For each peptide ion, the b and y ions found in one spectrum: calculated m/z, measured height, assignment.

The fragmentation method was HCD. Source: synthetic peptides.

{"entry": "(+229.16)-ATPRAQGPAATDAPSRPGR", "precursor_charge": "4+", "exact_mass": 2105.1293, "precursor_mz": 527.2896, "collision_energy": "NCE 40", "ms2": [[175.1190,11,"y1"],[232.1404,1,"y2"],[243.1508,1,"y4++"],[286.6668,1,"y5++"],[301.2073,8,"b1"],[328.2081,4,"b4++"],[329.1932,18,"y3"],[335.1932,13,"y6++"],[370.7117,100,"y7++"],[399.2108,3,"y12+++"],[402.2550,17,"b2"],[427.7559,2,"b6++"],[428.2252,1,"y8++"],[456.2667,13,"b7++"],[478.7491,2,"y9++"],[504.7930,2,"b8++"],[514.2676,5,"y10++"],[540.3116,17,"b9++"],[549.7861,4,"y11++"],[572.3263,3,"y5"],[575.8301,9,"b10++"],[593.3217,2,"b16+++"],[598.3126,5,"y12++"],[626.3540,5,"b11++"],[644.6798,1,"b18+++"],[669.3791,8,"y6"],[683.8674,41,"b12++"],[719.3860,3,"b13++"],[726.3711,2,"y15++"],[740.4162,4,"y7"],[855.4431,2,"y8"]]}

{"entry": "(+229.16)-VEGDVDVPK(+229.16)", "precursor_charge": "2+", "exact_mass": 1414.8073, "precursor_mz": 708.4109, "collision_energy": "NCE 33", "ms2": [[329.2386,21,"b1"],[376.2757,14,"y1"],[458.2812,22,"b2"],[473.3285,82,"y2"],[515.3027,3,"b3"],[572.3969,59,"y3"],[630.3297,42,"b4"],[687.4238,13,"y4"],[729.3980,9,"b5"],[786.4922,21,"y5"],[844.4250,100,"b6"],[901.5192,3,"y6"],[943.4934,48,"b7"],[958.5406,13,"y7"],[1087.5833,16,"y8"]]}

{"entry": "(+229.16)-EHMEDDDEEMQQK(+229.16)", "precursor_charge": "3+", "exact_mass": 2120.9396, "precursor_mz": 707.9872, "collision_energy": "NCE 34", "ms2": [[248.6395,3,"b2++"],[252.6708,1,"y2++"],[314.1597,4,"b3++"],[316.7001,3,"y3++"],[359.2128,7,"b1"],[376.2757,66,"y1"],[378.6810,17,"b4++"],[382.2203,3,"y4++"],[436.1945,19,"b5++"],[493.7080,29,"b6++"],[496.2717,29,"b2"],[504.3343,69,"y2"],[551.2214,100,"b7++"],[615.7427,59,"b8++"],[627.3122,13,"b3"],[632.3929,41,"y3"],[680.2640,43,"b9++"],[745.7843,3,"b10++"],[756.3548,8,"b4"],[763.4333,18,"y4"],[809.8136,1,"b11++"],[871.3817,6,"b5"],[892.4760,5,"y5"],[986.4087,6,"b6"],[1021.5186,1,"y6"],[1101.4357,8,"b7"],[1230.4783,5,"b8"],[1359.5208,6,"b9"]]}